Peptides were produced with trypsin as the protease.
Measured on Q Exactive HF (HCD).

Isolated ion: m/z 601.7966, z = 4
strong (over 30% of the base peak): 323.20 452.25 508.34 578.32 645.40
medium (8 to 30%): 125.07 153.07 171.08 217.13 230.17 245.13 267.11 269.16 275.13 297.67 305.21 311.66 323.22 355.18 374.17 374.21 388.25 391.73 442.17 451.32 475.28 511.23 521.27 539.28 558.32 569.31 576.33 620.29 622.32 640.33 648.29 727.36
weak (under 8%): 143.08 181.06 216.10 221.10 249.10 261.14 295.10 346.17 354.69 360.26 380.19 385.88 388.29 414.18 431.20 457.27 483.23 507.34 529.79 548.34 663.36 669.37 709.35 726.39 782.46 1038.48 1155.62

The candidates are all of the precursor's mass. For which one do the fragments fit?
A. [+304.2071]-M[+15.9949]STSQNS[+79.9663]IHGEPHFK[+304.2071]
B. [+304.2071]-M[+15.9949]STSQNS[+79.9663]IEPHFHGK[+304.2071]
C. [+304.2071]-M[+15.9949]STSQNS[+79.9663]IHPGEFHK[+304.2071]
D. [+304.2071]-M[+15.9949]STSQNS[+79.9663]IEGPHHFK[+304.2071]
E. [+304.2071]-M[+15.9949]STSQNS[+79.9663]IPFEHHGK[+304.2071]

E; [+304.2071]-M[+15.9949]STSQNS[+79.9663]IPFEHHGK[+304.2071].

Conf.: almost certain, 98%
What each peak is: 216.10 SQ internal; 217.13 PF-CO internal; 245.13 PF internal; 249.10 EH-H2O internal; 267.11 EH internal; 275.13 HH internal; 305.21 intact tag; 323.20 y3 2+; 374.17 PFE internal; 385.88 y7 3+; 391.73 y4 2+; 414.18 FEH internal; 451.32 y1; 452.25 b1; 475.28 b2-CH4SO; 508.34 y2; 511.23 PFEH internal; 521.27 b2-H2O; 529.79 y6 2+; 539.28 b2; 569.31 y7-H2O 2+; 576.33 b3-CH4SO; 578.32 y7 2+; 622.32 b3-H2O; 640.33 b3; 645.40 y3; 648.29 PFEHH internal; 663.36 b4-CH4SO; 669.37 y9-H3PO4 2+; 709.35 b4-H2O; 726.39 y10-H3PO4 2+; 727.36 b4; 782.46 y4; 1038.48 b7-H3PO4; 1155.62 y7